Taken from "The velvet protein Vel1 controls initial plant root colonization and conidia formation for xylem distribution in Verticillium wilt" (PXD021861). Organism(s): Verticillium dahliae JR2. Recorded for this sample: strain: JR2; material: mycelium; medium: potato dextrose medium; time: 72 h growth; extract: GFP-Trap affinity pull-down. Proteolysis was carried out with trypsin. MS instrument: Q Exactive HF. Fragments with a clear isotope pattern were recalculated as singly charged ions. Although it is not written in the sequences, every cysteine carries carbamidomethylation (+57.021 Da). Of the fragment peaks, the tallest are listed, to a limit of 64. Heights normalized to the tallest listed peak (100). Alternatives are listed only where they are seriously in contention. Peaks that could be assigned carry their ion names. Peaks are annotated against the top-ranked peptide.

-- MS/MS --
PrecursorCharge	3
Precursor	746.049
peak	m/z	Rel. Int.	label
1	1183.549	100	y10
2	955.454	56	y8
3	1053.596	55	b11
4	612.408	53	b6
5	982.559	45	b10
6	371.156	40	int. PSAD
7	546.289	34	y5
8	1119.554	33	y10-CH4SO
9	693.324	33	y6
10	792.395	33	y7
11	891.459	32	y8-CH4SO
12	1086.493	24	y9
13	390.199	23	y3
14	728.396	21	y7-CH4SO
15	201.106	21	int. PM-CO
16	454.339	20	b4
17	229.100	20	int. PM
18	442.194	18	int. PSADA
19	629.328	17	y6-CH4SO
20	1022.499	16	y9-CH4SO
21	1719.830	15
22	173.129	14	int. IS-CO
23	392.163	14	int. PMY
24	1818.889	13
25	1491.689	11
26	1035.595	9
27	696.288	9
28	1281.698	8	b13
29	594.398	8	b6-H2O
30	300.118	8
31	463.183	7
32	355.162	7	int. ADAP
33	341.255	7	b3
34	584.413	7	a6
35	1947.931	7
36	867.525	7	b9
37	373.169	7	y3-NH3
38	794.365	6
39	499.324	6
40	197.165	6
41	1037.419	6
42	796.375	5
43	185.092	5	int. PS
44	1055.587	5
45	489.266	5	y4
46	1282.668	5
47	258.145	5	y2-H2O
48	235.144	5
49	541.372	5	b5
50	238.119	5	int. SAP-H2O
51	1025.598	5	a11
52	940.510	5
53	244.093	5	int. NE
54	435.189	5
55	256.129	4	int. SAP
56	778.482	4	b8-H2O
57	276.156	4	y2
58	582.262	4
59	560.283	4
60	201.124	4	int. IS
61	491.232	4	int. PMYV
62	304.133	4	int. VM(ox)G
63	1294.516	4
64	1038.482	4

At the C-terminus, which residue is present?
K, lysine.

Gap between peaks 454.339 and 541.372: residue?
The spacing comes out at 87.033. That corresponds to serine (S), residue mass 87.032.

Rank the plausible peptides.
KVIISAPSADAPMYVM(ox)GVNEK
Est. probability: 99%